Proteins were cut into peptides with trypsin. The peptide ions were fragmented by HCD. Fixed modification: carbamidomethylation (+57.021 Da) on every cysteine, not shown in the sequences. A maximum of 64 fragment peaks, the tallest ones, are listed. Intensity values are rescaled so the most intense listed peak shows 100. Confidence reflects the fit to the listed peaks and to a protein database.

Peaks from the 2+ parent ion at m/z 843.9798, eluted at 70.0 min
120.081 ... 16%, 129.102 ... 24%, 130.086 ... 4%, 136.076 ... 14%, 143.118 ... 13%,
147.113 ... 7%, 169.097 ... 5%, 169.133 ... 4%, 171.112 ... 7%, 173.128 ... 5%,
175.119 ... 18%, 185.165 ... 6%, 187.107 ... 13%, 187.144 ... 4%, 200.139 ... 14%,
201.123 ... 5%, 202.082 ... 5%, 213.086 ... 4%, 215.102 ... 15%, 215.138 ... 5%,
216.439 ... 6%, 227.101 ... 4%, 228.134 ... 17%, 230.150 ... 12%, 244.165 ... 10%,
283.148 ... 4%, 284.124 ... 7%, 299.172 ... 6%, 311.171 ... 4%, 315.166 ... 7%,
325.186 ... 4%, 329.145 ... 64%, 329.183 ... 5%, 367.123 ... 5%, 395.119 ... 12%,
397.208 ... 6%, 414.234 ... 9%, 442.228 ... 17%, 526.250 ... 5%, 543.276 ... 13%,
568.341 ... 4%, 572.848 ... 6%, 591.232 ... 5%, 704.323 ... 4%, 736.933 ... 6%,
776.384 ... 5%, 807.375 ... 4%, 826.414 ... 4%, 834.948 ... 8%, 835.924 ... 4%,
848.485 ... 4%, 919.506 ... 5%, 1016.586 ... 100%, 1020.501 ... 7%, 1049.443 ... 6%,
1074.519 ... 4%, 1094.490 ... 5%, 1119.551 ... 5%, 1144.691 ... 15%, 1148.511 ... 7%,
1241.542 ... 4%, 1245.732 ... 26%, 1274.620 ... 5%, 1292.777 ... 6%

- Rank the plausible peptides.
    DVNITKPASVFVQLR (99%)

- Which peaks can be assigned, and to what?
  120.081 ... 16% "immonium F", 129.102 ... 24% "unknown", 130.086 ... 4% "unknown", 136.076 ... 14% "unknown", 143.118 ... 13% "unknown",
147.113 ... 7% "unknown", 169.097 ... 5% "PA internal", 169.133 ... 4% "unknown", 171.112 ... 7% "unknown", 173.128 ... 5% "unknown",
175.119 ... 18% "y1+", 185.165 ... 6% "unknown", 187.107 ... 13% "a2+", 187.144 ... 4% "IT-CO internal", 200.139 ... 14% "NI-CO internal",
201.123 ... 5% "unknown", 202.082 ... 5% "unknown", 213.086 ... 4% "unknown", 215.102 ... 15% "b2+", 215.138 ... 5% "IT internal",
216.439 ... 6% "unknown", 227.101 ... 4% "unknown", 228.134 ... 17% "NI internal", 230.150 ... 12% "TK internal", 244.165 ... 10% "unknown",
283.148 ... 4% "unknown", 284.124 ... 7% "unknown", 299.172 ... 6% "unknown", 311.171 ... 4% "NIT-H2O internal", 315.166 ... 7% "unknown",
325.186 ... 4% "unknown", 329.145 ... 64% "b3+", 329.183 ... 5% "NIT internal", 367.123 ... 5% "unknown", 395.119 ... 12% "unknown",
397.208 ... 6% "unknown", 414.234 ... 9% "a4+", 442.228 ... 17% "b4+", 526.250 ... 5% "b5-NH3+", 543.276 ... 13% "b5+",
568.341 ... 4% "unknown", 572.848 ... 6% "y10++", 591.232 ... 5% "unknown", 704.323 ... 4% "unknown", 736.933 ... 6% "y13++",
776.384 ... 5% "unknown", 807.375 ... 4% "unknown", 826.414 ... 4% "unknown", 834.948 ... 8% "unknown", 835.924 ... 4% "unknown",
848.485 ... 4% "unknown", 919.506 ... 5% "unknown", 1016.586 ... 100% "y9+", 1020.501 ... 7% "unknown", 1049.443 ... 6% "unknown",
1074.519 ... 4% "unknown", 1094.490 ... 5% "unknown", 1119.551 ... 5% "unknown", 1144.691 ... 15% "y10+", 1148.511 ... 7% "unknown",
1241.542 ... 4% "unknown", 1245.732 ... 26% "y11+", 1274.620 ... 5% "unknown", 1292.777 ... 6% "unknown"

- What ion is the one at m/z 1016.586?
  That's y9+ at m/z 1016.586, in other words the last 9 residues (PASVFVQLR), charge 1+.

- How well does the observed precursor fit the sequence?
  A theoretical m/z of 843.9805 puts the error at -0.8 ppm.

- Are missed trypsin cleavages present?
  The peptide contains none.